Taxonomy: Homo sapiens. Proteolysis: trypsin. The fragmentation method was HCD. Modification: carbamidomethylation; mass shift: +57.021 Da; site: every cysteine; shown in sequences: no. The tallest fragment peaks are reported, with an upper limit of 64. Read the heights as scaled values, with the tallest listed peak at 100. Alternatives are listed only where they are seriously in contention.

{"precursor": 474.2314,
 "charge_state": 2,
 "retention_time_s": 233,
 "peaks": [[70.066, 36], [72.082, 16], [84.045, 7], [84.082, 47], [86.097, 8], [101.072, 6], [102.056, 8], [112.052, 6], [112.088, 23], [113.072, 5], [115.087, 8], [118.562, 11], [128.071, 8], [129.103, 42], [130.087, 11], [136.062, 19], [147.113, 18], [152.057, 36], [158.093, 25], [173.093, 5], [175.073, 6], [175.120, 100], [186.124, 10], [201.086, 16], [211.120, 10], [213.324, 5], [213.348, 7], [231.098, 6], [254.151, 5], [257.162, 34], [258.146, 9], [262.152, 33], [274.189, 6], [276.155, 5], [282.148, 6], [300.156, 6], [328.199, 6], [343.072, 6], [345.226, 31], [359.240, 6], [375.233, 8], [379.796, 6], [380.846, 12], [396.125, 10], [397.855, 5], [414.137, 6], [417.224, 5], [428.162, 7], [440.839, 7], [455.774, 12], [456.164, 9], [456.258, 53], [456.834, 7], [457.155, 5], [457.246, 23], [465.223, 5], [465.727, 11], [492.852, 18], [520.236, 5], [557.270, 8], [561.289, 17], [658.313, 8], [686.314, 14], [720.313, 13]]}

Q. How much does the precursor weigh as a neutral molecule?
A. Multiplying (m/z − 1.00728) by 2 gives a neutral mass of 946.448 Da.

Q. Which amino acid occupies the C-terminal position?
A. Arginine (R)

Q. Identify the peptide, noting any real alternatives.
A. ARAEEESR
Reliability: secure, 99%

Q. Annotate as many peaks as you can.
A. y1 = 175.120 | y2 = 262.152 | y1-NH3 = 158.093 | immonium R-NH3 = 112.088 | b6 = 686.314 | y6 = 720.313 | b2-NH3 = 211.120 | immonium E = 102.056 | b5 = 557.270 | a6 = 658.313 | immonium E-H2O = 84.045 | p-H2O++ = 465.223 | y4 = 520.236